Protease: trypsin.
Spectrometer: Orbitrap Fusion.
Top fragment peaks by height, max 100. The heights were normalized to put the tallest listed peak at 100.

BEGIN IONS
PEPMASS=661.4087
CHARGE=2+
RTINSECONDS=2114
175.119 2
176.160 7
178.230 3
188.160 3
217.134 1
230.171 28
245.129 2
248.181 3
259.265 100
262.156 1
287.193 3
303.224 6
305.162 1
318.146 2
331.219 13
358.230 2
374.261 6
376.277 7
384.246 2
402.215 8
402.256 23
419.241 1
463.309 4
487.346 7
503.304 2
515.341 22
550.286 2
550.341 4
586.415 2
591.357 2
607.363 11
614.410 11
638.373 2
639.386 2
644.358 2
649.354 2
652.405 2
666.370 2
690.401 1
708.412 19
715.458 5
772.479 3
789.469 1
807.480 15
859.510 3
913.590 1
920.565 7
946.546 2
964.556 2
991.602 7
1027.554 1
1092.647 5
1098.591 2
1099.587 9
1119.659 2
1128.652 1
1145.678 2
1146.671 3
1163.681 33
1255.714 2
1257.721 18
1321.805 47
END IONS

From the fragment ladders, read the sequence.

The precursor's neutral mass is 1320.803 Da, given m/z 661.4087 and charge 2+.

Reading from the C-terminal end, the y series starts at water plus a proton (19.018):
y1 376.277: +357.259 = K(+229.16)
y2 463.309: +87.032 = S
y3 550.341: +87.032 = S
y4 607.363: +57.022 = G
y5 708.412: +101.049 = T
y6 807.480: +99.068 = V
y7 920.565: +113.085 = L/I
y8 991.602: +71.037 = A
Subtract the last y ion from the whole peptide (MH+): 330.21 = T with the terminal +229.16

From the N-terminus, the b series, with one proton (1.007) as its origin:
b1 331.219: +330.212 = T with the terminal +229.16
b2 402.256: +71.037 = A
b3 515.341: +113.085 = L/I
b4 614.410: +99.069 = V
b5 715.458: +101.048 = T
b6 772.479: +57.021 = G
b7 859.510: +87.031 = S
b8 946.546: +87.036 = S
Going from the last b ion to the whole peptide (MH+ minus water): 357.25 = K(+229.16)

The sequence assigned to this spectrum is [TMT6plex]-TAIVTGSSK[TMT6plex], and its computed mass is 1320.802 Da. Note that the steps do not separate L from I.

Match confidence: 99%
Matched peaks: 230.17 cleaved tag, 303.22 a1, 331.22 b1, 374.26 a2, 376.28 y1, 384.25 b2-H2O, 402.26 b2, 463.31 y2, 487.35 a3, 515.34 b3, 550.34 y3, 586.42 a4, 607.36 y4, 614.41 b4, 652.41 precursor-H2O(2+), 690.40 y5-H2O, 708.41 y5, 715.46 b5, 772.48 b6, 789.47 y6-H2O, 807.48 y6, 859.51 b7, 920.57 y7, 946.55 b8, 991.60 y8